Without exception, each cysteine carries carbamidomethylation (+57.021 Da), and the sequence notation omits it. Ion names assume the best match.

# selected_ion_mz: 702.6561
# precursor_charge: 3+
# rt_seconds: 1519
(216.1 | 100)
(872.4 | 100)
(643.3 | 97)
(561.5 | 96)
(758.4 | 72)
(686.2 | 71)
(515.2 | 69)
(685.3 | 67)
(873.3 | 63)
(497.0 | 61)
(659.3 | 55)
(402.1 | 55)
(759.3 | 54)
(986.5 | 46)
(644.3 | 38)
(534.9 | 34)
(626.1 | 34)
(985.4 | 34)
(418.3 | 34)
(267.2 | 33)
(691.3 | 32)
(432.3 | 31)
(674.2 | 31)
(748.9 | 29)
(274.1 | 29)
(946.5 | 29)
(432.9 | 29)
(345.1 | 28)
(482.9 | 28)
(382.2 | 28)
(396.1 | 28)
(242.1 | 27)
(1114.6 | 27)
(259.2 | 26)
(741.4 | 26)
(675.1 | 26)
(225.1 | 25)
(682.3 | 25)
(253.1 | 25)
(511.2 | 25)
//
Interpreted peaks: y2 +VR = 274.1 | y3 +Q = 402.1 | y4 +L = 515.2 | y5 +Q = 643.3 | y6 +D = 758.4 | y7 +N = 872.4 | y8 +L = 985.4 | y9 +E = 1114.6 | y11^2 +HE = 691.3 | y12^2 +N[Deamidated] = 748.9 | b2 +SQ = 216.1 | b3 +E = 345.1 | b7^2 = 432.3 | b8^2 +E = 497.0 | b9^2 +E = 561.5 | y6-17 = 741.4 | y11-17^2 or y11-18^2 = 682.3 | y5 M+1 = 644.3 | y7 M+1 = 873.3
Potential peptides:
  SQEEHN[Deamidated]HEELNDQLQVR | 0.70
  SQEEHNHEELN[Deamidated]DQLQVR | 0.05
  other | 0.25
The doubt is over which residue is modified.
Observed mass: 2104.946 Da

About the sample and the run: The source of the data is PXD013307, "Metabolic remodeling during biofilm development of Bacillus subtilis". The sample was taken from Bacillus subtilis subsp. subtilis NCIB 3610 = ATCC 6051 = DSM 10. Experimental condition: strain: NCIB 3610; material: pellicle biofilm cells; time: 28 h. For digestion, trypsin was used. Fragment ions were generated by HCD. Fragment m/z values are accurate only to about 0.5.